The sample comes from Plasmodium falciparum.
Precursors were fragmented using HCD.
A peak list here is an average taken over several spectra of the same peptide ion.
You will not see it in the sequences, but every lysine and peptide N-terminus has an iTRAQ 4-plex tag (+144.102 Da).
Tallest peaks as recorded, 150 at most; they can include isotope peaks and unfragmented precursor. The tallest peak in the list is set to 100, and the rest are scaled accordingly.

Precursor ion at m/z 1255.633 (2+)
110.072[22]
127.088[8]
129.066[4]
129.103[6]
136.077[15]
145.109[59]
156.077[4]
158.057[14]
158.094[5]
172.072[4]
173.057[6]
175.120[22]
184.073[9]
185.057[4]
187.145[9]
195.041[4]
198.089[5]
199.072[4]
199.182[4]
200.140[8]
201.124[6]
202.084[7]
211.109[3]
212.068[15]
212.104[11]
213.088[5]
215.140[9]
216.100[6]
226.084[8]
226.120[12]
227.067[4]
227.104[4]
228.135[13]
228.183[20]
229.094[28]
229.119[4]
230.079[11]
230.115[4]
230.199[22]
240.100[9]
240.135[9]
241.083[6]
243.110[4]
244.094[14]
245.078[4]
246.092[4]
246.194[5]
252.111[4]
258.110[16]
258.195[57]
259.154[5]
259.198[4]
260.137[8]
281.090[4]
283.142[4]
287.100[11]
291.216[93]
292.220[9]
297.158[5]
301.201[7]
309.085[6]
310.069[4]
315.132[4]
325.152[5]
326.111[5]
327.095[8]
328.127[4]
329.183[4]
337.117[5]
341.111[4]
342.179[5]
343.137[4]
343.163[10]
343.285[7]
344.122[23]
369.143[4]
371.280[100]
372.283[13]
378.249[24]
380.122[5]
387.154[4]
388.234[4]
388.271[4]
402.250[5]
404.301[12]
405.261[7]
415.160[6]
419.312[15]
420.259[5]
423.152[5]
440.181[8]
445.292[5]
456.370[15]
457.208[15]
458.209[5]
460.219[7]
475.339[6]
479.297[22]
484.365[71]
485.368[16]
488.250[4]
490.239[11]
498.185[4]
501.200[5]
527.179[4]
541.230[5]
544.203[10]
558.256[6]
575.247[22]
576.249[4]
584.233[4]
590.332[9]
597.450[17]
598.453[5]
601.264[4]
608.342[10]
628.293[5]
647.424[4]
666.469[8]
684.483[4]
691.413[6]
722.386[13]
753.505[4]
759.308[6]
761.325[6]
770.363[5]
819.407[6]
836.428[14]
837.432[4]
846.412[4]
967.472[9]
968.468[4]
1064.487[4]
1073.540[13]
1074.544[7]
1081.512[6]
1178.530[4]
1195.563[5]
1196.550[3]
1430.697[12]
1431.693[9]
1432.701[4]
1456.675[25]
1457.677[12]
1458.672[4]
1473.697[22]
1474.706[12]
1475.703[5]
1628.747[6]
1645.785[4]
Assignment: IIILSSANNNMNNMNNETSK
Estimated probability: 0.99
Mods: only the fixed ones; Formula: C97[13C]6H176N30[15N]2O36S2; Theoretical neutral mass: 2509.2508 Da; Bond coverage: 14 of 19
Ions assigned:
m/z 291.216: y1
m/z 378.249: y2
m/z 479.297: y3
m/z 608.342: y4
m/z 722.386: y5
m/z 836.428: y6
m/z 967.472: y7
m/z 1081.512: y8
m/z 1195.563: y9
m/z 258.195: b1
m/z 371.280: b2
m/z 484.365: b3
m/z 597.450: b4
m/z 684.483: b5
m/z 590.332: y4-H2O
m/z 819.407: y6-NH3
m/z 1064.487: y8-NH3
m/z 1178.530: y9-NH3
m/z 666.469: b5-H2O
m/z 753.505: b6-H2O
m/z 230.199: a1
m/z 343.285: a2
m/z 456.370: a3
m/z 343.137: NNN internal
m/z 145.109: cleaved tag
m/z 259.198: b1 isotope
m/z 292.220: y1 isotope
m/z 372.283: b2 isotope
m/z 485.368: b3 isotope
m/z 598.453: b4 isotope
m/z 837.432: y6 isotope
m/z 968.468: y7 isotope
m/z 1196.550: y9 isotope